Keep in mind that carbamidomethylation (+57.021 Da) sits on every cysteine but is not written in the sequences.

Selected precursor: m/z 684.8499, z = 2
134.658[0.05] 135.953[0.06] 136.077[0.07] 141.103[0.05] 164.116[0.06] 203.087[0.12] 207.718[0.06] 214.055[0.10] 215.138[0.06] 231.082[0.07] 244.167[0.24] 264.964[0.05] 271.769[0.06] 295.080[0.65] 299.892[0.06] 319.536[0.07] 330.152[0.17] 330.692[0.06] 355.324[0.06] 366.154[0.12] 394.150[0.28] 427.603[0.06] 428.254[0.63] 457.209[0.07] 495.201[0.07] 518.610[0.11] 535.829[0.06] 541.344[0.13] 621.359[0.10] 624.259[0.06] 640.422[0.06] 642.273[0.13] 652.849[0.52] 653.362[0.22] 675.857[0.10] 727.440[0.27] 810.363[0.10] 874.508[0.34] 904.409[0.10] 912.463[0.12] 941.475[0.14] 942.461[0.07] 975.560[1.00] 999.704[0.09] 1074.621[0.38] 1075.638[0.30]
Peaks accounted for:
mz,ion
244.167,y_2
428.254,y_4
541.344,y_5
727.440,y_7
874.508,y_8
975.560,y_9
1074.621,y_10
295.080,b_2
394.150,b_3
495.201,b_4
642.273,b_5
231.082,b_2-64
330.152,b_3-64
624.259,b_5-18
810.363,b_7-18
366.154,a_3
675.857,p-18^2
Candidate: M(ox)M(ox)VTFSVIPSPK [99%]
Modified residues: oxidation on M1 and oxidation on M2 | Elemental formula: C61H101N13O18S2 | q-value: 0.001 | Source protein: Tubulin beta chain (Btub, D9YM19) | Precursor neutral mass: 1367.685 Da | Stretches of unproven order: S6-V7, P9-S10, P11-K12

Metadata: Sample organism: Diplonema papillatum. Nitrogen cavitation lysis, sucrose gradient separation of cytosol and mitochondria; urea lysis, reduction, alkylation, trypsin digestion, C18 microtip cleanup; nanoLC C18 2 h gradient, Orbitrap Elite DDA Top15 HCD, label-free. Sample conditions: strain: ATCC 50162; material: cells; medium: ocean salt medium with 1% horse serum and 0.04% yeast extract; time: late exponential phase. Proteolytic enzyme: trypsin. Note that the instrument was LTQ Orbitrap Elite. Fragments with a clear isotope pattern were recalculated as singly charged ions.